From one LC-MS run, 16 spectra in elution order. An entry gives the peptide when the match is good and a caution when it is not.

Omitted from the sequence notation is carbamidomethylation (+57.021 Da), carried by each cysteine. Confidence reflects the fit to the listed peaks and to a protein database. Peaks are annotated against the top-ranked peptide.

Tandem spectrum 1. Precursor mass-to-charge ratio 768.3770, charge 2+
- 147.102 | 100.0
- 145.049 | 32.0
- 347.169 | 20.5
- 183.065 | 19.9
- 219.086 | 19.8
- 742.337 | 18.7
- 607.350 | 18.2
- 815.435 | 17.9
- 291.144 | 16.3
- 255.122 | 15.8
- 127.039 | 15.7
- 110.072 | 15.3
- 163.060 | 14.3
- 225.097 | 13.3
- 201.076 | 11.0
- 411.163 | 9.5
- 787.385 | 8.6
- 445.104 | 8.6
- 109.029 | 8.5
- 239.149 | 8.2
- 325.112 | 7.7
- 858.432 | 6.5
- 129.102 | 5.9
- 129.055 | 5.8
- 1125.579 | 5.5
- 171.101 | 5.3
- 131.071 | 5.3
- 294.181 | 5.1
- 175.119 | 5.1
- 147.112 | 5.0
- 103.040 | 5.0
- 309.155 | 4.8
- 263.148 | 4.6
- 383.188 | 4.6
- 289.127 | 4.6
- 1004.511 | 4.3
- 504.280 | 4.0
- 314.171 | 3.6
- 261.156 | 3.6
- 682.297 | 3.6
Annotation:
110.072: immonium H
129.102: y1-H2O
147.112: y1
225.097: b2
261.156: y3
411.163: b4
504.280: y6
787.385: y9
858.432: y10
1125.579: y13
Peptide call: HSGEPAVAPADSGVGGK
Chance of being right: 90%
Alternative assignments: none in contention
Mods: none; Elemental formula: C64H102N20O24; Calculated monoisotopic mass: 1534.7376 Da; Error: +1.2 ppm

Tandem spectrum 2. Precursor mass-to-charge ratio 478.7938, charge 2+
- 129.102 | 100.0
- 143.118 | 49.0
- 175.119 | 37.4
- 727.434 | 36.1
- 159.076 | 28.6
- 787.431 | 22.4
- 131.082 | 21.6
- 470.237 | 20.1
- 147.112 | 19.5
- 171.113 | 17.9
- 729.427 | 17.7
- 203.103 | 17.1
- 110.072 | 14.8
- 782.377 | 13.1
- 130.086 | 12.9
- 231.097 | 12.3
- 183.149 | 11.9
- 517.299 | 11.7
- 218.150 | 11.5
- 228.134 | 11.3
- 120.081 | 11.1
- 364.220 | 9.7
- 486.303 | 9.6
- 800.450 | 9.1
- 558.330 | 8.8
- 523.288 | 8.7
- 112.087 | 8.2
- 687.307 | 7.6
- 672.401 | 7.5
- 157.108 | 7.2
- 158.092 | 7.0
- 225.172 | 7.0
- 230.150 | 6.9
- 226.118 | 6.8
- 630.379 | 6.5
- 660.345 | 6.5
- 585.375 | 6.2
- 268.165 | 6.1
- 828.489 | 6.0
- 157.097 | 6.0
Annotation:
129.102: y1-H2O
130.086: y1-NH3
147.112: y1
218.150: y2
230.150: b2
364.220: y7^2
517.299: y5
630.379: y6
727.434: y7
828.489: y8
Peptide call: KTPLGLEAK
Chance of being right: 99%
Alternative assignments: none in contention
Mods: none; Elemental formula: C43H77N11O13; Calculated monoisotopic mass: 955.5702 Da; Error: +2.9 ppm

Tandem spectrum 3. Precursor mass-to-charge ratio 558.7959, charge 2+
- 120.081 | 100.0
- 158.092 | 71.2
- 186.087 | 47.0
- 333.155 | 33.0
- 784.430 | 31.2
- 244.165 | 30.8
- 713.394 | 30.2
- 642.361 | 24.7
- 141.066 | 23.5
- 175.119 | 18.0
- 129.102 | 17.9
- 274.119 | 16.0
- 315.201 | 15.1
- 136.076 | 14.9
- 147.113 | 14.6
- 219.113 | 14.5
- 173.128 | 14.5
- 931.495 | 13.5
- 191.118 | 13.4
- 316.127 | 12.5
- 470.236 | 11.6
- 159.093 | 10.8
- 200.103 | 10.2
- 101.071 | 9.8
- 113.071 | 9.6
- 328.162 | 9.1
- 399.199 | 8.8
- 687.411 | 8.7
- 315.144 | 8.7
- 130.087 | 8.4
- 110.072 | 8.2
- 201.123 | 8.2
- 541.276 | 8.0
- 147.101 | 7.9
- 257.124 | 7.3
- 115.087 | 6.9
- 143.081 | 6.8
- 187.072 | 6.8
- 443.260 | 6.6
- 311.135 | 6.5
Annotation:
101.071: immonium Q
115.087: AA-CO internal
120.081: immonium F
129.102: y1-H2O
130.087: y1-NH3
143.081: AA internal
147.113: y1
158.092: a2
186.087: b2
191.118: AF-CO internal
200.103: AQ internal
219.113: AF internal
244.165: y2
257.124: QQ internal
315.144: b3-H2O
315.201: y3
316.127: b3-NH3
328.162: AQQ internal
333.155: b3
399.199: AAQQ internal
443.260: y4
642.361: y6
713.394: y7
784.430: y8
931.495: y9
Peptide call: NAFAAAQQAPK
Chance of being right: 99%
Alternative assignments: none in contention
Mods: none; Elemental formula: C49H77N15O15; Calculated monoisotopic mass: 1115.5724 Da; Error: +4.4 ppm

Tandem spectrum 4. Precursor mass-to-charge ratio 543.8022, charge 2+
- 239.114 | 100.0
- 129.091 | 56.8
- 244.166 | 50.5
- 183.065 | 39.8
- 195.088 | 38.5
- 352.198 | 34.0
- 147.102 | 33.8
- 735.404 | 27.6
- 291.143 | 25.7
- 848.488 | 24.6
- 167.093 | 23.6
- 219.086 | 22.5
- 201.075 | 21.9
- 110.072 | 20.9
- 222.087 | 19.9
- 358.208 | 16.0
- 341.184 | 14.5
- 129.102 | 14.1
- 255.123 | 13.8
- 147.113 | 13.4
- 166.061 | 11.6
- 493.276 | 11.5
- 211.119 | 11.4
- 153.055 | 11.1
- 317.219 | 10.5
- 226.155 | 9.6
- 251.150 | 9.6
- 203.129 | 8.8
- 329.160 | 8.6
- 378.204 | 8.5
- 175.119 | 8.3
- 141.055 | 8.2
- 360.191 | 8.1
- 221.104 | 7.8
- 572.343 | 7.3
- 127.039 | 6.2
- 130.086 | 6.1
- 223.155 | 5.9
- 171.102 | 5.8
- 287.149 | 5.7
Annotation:
110.072: immonium H
129.102: y1-H2O
130.086: y1-NH3
147.113: y1
211.119: a2
221.104: b2-H2O
223.155: HL-CO internal
226.155: y2-H2O
239.114: b2
244.166: y2
251.150: HL internal
341.184: y3-NH3
352.198: b3
358.208: y3
360.191: LYT-H2O internal
378.204: LYT internal
493.276: y8^2
572.343: y5
735.404: y6
848.488: y7
Peptide call: THLYTINPK
Chance of being right: 99%
Alternative assignments: none in contention
Mods: none; Elemental formula: C50H79N13O14; Calculated monoisotopic mass: 1085.5869 Da; Error: +2.7 ppm

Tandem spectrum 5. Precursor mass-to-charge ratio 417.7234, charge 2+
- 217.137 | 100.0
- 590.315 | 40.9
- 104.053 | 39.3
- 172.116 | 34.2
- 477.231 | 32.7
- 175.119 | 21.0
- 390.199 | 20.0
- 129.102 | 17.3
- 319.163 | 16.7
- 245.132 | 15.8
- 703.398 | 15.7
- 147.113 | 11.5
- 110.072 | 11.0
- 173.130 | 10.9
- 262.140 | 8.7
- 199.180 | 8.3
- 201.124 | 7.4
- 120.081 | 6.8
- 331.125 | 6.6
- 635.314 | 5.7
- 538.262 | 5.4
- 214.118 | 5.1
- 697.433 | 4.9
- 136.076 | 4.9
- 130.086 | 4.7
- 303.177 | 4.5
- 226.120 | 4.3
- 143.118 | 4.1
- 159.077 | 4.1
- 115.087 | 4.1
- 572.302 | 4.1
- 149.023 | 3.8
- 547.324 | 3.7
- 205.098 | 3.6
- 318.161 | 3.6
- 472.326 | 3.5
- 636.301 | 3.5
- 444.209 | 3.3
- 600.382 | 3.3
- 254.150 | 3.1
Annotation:
104.053: immonium M
129.102: y1-H2O
130.086: y1-NH3
147.113: y1
159.077: SA internal
173.130: LS-CO internal
201.124: LS internal
217.137: a2
245.132: b2
262.140: y2
319.163: y3
331.125: SAGD internal
390.199: y4
477.231: y5
572.302: y6-H2O
590.315: y6
703.398: y7
Peptide call: MLLSAGDK
Chance of being right: 99%
Alternative assignments: none in contention
Mods: none; Elemental formula: C35H63N9O12S; Calculated monoisotopic mass: 833.4317 Da; Error: +0.7 ppm

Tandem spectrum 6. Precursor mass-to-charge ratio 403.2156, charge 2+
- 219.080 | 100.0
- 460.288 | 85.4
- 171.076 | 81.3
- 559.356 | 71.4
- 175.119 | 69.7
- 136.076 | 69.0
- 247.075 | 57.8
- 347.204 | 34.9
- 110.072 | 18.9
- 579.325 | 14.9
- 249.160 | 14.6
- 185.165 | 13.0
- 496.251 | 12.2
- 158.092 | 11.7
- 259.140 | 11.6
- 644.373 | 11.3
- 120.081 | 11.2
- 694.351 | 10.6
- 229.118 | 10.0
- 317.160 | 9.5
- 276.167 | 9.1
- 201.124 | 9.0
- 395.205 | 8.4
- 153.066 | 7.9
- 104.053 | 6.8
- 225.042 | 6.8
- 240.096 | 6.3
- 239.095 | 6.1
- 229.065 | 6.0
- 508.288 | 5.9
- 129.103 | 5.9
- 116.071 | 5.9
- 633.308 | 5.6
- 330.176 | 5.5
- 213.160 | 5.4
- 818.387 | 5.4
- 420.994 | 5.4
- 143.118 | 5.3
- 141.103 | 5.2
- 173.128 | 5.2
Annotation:
104.053: immonium M
158.092: y1-NH3
175.119: y1
185.165: VL-CO internal
213.160: VL internal
219.080: a2
229.065: b2-H2O
247.075: b2
259.140: y2-NH3
276.167: y2
330.176: y3-NH3
347.204: y3
460.288: y4
559.356: y5
Peptide call: DMVLATR
Chance of being right: 99%
Alternative assignments: none in contention
Mods: none; Elemental formula: C33H60N10O11S; Calculated monoisotopic mass: 804.4164 Da; Error: +0.3 ppm

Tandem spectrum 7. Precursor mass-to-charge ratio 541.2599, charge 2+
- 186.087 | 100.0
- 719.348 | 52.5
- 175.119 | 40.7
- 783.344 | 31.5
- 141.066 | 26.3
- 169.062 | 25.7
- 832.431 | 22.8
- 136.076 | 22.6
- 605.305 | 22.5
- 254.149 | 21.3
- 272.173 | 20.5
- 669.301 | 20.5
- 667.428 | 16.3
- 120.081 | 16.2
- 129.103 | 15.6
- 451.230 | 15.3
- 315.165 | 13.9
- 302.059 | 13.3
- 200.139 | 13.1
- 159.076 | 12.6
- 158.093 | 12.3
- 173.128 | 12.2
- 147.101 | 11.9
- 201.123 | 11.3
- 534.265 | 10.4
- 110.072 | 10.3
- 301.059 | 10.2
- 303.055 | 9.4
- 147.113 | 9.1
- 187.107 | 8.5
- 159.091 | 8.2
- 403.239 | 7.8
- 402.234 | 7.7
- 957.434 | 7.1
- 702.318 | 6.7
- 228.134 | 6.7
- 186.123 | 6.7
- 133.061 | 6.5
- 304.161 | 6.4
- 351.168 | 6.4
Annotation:
120.081: immonium F
158.093: a2
169.062: b2-NH3
175.119: y1
186.087: b2
304.161: y2
451.230: y3
534.265: y4-CH4SO
605.305: y5-CH4SO
669.301: y5
719.348: y6-CH4SO
783.344: y6
832.431: y7-CH4SO
Peptide call: ANINAM[Oxidation]FER
Chance of being right: 99%
Alternative assignments: none in contention
Mods: oxidation on M6; Elemental formula: C45H72N14O15S; Calculated monoisotopic mass: 1080.5022 Da; Error: +2.8 ppm

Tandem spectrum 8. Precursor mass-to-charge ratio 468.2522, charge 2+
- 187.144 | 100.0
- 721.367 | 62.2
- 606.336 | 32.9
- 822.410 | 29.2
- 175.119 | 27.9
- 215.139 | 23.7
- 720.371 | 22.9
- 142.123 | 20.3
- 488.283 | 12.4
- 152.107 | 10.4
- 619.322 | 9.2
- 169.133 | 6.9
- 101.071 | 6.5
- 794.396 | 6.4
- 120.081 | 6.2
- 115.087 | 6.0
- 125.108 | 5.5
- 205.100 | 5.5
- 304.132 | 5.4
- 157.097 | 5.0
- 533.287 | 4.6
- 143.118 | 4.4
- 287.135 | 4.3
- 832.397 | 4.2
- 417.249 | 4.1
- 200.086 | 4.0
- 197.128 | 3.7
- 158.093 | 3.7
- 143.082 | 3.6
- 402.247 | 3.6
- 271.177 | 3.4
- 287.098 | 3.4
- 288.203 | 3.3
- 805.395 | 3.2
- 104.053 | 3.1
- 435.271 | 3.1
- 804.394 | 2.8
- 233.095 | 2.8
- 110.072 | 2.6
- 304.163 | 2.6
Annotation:
120.081: immonium F
158.093: y1-NH3
175.119: y1
187.144: a2
197.128: b2-H2O
215.139: b2
271.177: y2-NH3
287.098: DGN internal
288.203: y2
435.271: y3
606.336: y5
721.367: y6
804.394: y7-H2O
822.410: y7
Peptide call: LTDGNFLR
Chance of being right: 99%
Alternative assignments: none in contention
Mods: none; Elemental formula: C41H66N12O13; Calculated monoisotopic mass: 934.4872 Da; Error: +2.8 ppm

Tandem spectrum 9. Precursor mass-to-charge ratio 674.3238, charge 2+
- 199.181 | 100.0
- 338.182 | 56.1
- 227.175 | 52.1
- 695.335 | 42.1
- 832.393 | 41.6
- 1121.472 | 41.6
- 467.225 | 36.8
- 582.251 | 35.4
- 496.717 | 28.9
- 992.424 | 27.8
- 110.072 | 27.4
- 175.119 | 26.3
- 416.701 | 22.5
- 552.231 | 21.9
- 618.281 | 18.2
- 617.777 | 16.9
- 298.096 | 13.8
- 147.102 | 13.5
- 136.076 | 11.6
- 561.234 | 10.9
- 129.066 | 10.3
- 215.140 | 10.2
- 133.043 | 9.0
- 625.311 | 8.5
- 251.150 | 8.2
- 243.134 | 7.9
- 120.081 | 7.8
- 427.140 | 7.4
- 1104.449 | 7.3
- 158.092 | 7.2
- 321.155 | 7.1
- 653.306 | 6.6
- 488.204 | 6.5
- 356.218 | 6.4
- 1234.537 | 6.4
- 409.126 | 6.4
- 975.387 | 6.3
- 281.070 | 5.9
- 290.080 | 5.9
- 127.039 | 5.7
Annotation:
110.072: immonium H
133.043: immonium C(cam)
136.076: immonium Y
158.092: y1-NH3
175.119: y1
199.181: a2
215.140: LE-CO internal
227.175: b2
243.134: LE internal
251.150: HL internal
290.080: EC internal
298.096: CH internal
321.155: y2-NH3
338.182: y2
356.218: b3
409.126: ECH-H2O internal
416.701: y6^2
427.140: ECH internal
467.225: y3
488.204: y7-NH3^2
496.717: y7^2
552.231: y8-H2O^2
561.234: y8^2
582.251: y4
617.777: y9^2
618.281: y9^2 M+1
625.311: a5
653.306: b5
695.335: y5
832.393: y6
992.424: y7
1104.449: y8-NH3
1121.472: y8
Peptide call: LLECHLDEYR
Chance of being right: 99%
Alternative assignments: none in contention
Mods: only the fixed ones; Elemental formula: C58H90N16O19S; Calculated monoisotopic mass: 1346.6289 Da; Error: +3.1 ppm

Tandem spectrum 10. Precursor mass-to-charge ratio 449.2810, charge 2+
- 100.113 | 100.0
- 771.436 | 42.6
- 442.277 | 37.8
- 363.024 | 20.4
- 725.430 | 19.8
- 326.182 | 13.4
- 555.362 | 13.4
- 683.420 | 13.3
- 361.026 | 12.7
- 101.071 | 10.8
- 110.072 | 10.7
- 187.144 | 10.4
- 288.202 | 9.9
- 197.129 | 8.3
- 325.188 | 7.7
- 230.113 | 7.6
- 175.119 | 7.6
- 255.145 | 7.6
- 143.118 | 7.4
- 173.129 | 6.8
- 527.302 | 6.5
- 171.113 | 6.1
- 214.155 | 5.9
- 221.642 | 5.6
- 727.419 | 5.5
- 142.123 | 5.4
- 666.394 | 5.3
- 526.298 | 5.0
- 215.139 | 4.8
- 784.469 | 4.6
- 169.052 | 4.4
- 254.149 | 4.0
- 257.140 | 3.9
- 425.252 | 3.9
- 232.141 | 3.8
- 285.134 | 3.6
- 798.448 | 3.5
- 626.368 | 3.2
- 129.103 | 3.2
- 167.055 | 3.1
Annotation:
101.071: immonium Q
175.119: y1
187.144: a2
197.129: b2-H2O
215.139: b2
221.642: y4^2
232.141: y2
325.188: b3-H2O
425.252: y4-NH3
442.277: y4
555.362: y5
666.394: y6-NH3
683.420: y6
784.469: y7
Peptide call: LTQLPLGR
Chance of being right: 99%
Alternative assignments: none in contention
Mods: none; Elemental formula: C40H72N12O11; Calculated monoisotopic mass: 896.5444 Da; Error: +3.4 ppm

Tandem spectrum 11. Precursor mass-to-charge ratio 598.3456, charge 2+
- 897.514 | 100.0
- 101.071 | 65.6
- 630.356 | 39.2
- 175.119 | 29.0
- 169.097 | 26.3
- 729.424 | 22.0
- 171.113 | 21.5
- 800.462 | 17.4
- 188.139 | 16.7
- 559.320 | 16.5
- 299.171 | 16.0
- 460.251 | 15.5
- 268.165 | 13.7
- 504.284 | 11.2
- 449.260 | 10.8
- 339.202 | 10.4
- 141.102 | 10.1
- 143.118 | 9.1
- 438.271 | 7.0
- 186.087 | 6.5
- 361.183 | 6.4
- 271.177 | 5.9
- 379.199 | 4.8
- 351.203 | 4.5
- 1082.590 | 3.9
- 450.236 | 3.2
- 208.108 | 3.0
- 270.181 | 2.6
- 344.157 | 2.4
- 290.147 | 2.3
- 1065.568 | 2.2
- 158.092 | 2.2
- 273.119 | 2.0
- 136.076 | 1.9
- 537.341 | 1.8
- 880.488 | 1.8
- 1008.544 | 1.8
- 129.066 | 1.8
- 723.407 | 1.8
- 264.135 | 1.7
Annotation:
101.071: immonium Q
141.102: PA-CO internal
143.118: a2
158.092: y1-NH3
169.097: PA internal
171.113: b2
175.119: y1
186.087: GQ internal
268.165: PAV internal
270.181: VAV internal
271.177: a3
273.119: y2-NH3
290.147: y2
299.171: b3
339.202: PAVA internal
344.157: y3-NH3
361.183: y3
379.199: b4-NH3
438.271: PAVAV internal
449.260: y9^2
450.236: b5-NH3
460.251: y4
504.284: y10-H2O^2
537.341: PAVAVV internal
559.320: y5
630.356: y6
729.424: y7
800.462: y8
880.488: y9-NH3
897.514: y9
1008.544: y10-NH3
1065.568: y11-NH3
1082.590: y11
Peptide call: LGQPAVAVVADR
Chance of being right: 99%
Alternative assignments: none in contention
Mods: none; Elemental formula: C52H90N16O16; Calculated monoisotopic mass: 1194.6721 Da; Error: +3.8 ppm

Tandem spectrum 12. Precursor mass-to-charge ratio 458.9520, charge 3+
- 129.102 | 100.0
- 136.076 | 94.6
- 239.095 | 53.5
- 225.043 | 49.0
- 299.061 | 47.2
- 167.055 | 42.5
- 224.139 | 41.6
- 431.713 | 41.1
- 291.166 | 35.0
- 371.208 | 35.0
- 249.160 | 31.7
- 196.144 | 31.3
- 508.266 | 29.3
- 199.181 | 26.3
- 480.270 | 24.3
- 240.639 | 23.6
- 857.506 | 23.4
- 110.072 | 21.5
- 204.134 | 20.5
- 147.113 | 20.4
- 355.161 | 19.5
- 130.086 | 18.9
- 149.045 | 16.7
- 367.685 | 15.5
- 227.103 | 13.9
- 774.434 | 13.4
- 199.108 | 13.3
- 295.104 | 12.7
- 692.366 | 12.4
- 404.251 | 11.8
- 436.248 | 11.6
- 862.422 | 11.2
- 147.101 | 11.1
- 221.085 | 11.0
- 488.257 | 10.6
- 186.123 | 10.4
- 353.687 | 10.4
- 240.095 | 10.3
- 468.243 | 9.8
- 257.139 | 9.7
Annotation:
129.102: y1-H2O
130.086: y1-NH3
136.076: immonium Y
147.113: y1
249.160: a2
857.506: y8
Peptide call: YLIKPLATLQSK
Chance of being right: 60%
Alternative assignments: none in contention

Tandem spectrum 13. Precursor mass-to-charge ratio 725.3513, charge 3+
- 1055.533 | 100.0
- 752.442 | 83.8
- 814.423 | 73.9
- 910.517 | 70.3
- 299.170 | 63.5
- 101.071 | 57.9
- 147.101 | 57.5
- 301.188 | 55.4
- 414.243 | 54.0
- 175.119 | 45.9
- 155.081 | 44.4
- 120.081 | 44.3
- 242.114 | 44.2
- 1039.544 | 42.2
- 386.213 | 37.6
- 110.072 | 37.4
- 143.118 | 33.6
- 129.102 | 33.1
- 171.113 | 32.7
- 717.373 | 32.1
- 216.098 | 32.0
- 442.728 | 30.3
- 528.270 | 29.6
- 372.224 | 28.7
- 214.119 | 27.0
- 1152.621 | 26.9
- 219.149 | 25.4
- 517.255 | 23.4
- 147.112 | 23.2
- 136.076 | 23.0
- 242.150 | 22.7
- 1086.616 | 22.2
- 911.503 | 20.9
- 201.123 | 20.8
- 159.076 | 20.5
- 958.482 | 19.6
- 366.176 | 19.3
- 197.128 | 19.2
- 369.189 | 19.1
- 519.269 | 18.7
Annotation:
159.076: b2
175.119: y1
216.098: ASG internal
242.114: b3-H2O
369.189: y3-NH3
386.213: y3
517.255: b6
519.269: y10-H2O^2
528.270: y10^2
717.373: y6
814.423: y7
958.482: y9
1055.533: y10
Peptide call: ASTGTVGMGAASGAPGSPSLMPNR
Chance of being right: 90%
Alternative assignments: none in contention
Mods: none; Elemental formula: C88H148N28O32S2; Calculated monoisotopic mass: 2173.0256 Da; Error: +3.0 ppm

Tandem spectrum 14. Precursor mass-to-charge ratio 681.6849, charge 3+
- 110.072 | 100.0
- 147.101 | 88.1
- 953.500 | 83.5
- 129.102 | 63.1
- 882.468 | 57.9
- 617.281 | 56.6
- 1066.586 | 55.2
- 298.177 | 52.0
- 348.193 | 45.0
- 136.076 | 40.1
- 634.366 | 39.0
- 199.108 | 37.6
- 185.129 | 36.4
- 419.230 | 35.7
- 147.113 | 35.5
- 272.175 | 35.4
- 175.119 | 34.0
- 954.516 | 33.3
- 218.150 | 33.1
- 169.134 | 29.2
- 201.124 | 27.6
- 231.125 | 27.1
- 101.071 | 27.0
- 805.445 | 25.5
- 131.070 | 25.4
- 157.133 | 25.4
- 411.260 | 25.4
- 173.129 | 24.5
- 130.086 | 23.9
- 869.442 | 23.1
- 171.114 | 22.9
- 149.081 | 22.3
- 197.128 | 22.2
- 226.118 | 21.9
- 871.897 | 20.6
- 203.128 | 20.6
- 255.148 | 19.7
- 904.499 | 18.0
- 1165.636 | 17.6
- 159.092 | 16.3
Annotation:
101.071: immonium Q
110.072: immonium H
129.102: y1-H2O
130.086: y1-NH3
136.076: immonium Y
147.113: y1
201.124: y2-NH3
218.150: y2
226.118: b2-H2O
805.445: y7-CH4SO
869.442: y7
Peptide call: DKHNTTLQHVYDM[Oxidation]LLAK
Chance of being right: 60%
Alternative assignments: none in contention

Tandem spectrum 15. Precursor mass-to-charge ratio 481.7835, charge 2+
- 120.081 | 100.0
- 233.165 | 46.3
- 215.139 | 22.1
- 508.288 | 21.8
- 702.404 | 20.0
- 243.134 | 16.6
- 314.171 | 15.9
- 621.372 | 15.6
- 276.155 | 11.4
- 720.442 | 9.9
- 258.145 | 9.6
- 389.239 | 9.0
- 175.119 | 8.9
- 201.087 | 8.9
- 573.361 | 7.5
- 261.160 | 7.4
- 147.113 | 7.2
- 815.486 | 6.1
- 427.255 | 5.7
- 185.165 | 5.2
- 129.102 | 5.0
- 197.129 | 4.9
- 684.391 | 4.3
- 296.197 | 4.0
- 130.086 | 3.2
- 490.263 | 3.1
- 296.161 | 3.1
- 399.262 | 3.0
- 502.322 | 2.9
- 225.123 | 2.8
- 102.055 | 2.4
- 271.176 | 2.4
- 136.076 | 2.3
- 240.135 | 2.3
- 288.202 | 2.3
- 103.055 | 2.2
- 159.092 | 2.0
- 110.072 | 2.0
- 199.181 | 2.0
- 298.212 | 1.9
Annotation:
102.055: immonium E
120.081: immonium F
129.102: y1-H2O
130.086: y1-NH3
147.113: y1
201.087: EA internal
215.139: LE-CO internal
225.123: LE-H2O internal
233.165: a2
243.134: LE internal
258.145: y2-H2O
261.160: b2
276.155: y2
296.161: LEA-H2O internal
298.212: ALI internal
314.171: LEA internal
389.239: y3
427.255: LEAL internal
502.322: y4
573.361: y5
684.391: y6-H2O
702.404: y6
815.486: y7
Peptide call: FLEALIEK
Chance of being right: 99%
Alternative assignments: none in contention
Mods: none; Elemental formula: C46H75N9O13; Calculated monoisotopic mass: 961.5484 Da; Error: +4.2 ppm

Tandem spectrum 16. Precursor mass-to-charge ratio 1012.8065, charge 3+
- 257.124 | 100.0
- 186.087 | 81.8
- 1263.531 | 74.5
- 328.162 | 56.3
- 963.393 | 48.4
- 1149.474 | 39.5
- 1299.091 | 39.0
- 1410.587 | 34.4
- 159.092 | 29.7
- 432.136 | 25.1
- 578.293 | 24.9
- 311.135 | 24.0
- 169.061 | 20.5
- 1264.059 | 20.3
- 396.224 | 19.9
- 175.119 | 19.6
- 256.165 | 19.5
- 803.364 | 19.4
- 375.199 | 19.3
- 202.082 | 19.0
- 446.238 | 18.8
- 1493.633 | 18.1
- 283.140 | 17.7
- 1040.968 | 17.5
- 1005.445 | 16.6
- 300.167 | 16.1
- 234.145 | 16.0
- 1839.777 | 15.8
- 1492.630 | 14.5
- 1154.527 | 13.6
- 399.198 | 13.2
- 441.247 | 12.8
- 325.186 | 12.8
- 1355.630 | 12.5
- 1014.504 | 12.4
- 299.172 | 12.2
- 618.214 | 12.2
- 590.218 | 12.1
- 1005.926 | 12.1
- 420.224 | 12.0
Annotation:
159.092: immonium W
169.061: b2-NH3
186.087: b2
234.145: y2
256.165: AAI internal
257.124: b3
299.172: NLA internal
300.167: a4
311.135: b4-NH3
328.162: b4
420.224: y3
441.247: b5
578.293: y5
1492.630: y12
1493.633: y12 M+1
Peptide call: GQAAIASMNLAAVSSATPCRPCEDGTWSK
Chance of being right: 90%
Alternative assignments: none in contention
Mods: only the fixed ones; Elemental formula: C125H202N38O44S3; Calculated monoisotopic mass: 3035.3899 Da; Error: +2.5 ppm

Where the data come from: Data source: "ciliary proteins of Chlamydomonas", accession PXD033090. This sample is of Chlamydomonas reinhardtii origin. Recorded for this sample: strain: 21gr (CC-1690, mt+); genotype: wild type; material: cilia. Proteolysis: trypsin. Instrument used: Q Exactive HF. Fragmentation used: HCD.